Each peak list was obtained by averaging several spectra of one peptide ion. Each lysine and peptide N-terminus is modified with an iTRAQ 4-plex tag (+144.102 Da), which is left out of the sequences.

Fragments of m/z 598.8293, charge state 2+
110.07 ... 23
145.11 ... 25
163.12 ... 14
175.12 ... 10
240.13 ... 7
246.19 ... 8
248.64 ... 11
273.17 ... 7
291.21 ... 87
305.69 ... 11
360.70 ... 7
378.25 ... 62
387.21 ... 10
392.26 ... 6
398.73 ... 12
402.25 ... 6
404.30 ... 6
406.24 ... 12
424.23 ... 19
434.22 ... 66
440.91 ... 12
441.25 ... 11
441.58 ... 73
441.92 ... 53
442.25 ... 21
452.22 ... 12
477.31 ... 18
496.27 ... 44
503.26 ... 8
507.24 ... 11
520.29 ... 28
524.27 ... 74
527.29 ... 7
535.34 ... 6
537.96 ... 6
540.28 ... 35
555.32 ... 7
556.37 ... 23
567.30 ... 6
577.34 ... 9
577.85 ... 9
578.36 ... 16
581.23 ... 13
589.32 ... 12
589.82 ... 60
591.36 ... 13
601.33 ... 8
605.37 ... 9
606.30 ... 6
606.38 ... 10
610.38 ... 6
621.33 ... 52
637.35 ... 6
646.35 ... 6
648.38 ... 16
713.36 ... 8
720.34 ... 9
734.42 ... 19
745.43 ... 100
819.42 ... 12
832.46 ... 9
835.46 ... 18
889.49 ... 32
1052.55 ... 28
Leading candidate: YGSPGNVSK
Posterior probability: 0.99
Alternative assignments: none
Modified residues: only the fixed ones; Molecular formula: C47[13C]6H85N13[15N]2O16; Monoisotopic mass: 1195.6441 Da; Matched intensity: 41%; Order taken from the database: none
Matched peaks: 145.11 whole tag, 291.21 y1, 378.25 y2, 424.23 a3, 434.22 b3-H2O, 452.22 b3, 477.31 y3, 589.82 precursor-H2O++, 591.36 y4, 606.30 b5, 648.38 y5, 720.34 b6, 745.43 y6, 819.42 b7, 832.46 y7, 889.49 y8

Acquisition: Organism: Plasmodium falciparum. Fragmentation type: HCD.